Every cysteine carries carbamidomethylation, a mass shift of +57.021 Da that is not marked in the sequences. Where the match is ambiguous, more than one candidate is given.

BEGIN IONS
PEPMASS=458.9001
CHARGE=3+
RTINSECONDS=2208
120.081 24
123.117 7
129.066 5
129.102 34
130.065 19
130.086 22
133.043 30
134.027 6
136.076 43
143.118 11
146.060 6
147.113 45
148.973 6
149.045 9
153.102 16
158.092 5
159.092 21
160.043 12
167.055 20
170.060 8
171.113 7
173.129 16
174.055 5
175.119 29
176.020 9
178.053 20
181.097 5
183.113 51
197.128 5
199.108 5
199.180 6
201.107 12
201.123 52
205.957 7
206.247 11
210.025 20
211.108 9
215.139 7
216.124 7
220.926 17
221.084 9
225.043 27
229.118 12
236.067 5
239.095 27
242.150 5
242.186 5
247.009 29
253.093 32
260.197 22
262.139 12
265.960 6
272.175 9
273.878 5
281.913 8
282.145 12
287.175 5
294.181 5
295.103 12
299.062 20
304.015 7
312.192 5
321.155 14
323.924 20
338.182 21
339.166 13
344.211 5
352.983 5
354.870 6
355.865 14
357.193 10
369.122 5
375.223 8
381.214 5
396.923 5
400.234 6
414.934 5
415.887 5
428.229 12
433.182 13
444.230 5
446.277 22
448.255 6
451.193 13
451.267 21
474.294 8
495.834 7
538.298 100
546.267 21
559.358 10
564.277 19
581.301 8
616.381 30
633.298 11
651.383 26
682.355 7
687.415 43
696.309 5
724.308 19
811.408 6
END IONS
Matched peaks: 175.119 [y1 +R]; 338.182 [y2 +Y]; 451.267 [y3 +L]; 538.298 [y4 +S]; 651.383 [y5 +I]; 811.408 [y6 +C]; 253.093 [b2 +DH]; 451.193 [b4 +PT]; 564.277 [b5 +L]; 724.308 [b6 +C]; 158.092 [y1-NH3]; 321.155 [y2-NH3]; 433.182 [b4-H2O]; 546.267 [b5-H2O]; 696.309 [a6]; 294.181 [int(PTL-H2O)]; 312.192 [int(PTL)]; 133.043 [imm(C(cam))]; 136.076 [imm(Y)]
Peptide: DHPTLCISLYR 99%
Chemical formula: C60H95N17O18S
Calculated mass: 1373.6762 Da
Mass error: +1.7 ppm
Backbone bonds with an ion: 8 of 10
Source protein: Poly(A)-specific ribonuclease PNLDC1 (PNLDC1, Q8NA58)
Residues: 477-487
Protein's organism: Homo sapiens
Order not fixed by the main ion series: D1-H2, P3-T4

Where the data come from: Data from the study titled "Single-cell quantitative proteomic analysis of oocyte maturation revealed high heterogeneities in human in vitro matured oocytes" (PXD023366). The sample derives from Homo sapiens. Proteolysis: trypsin. Run on Q Exactive HF, fragmented with HCD.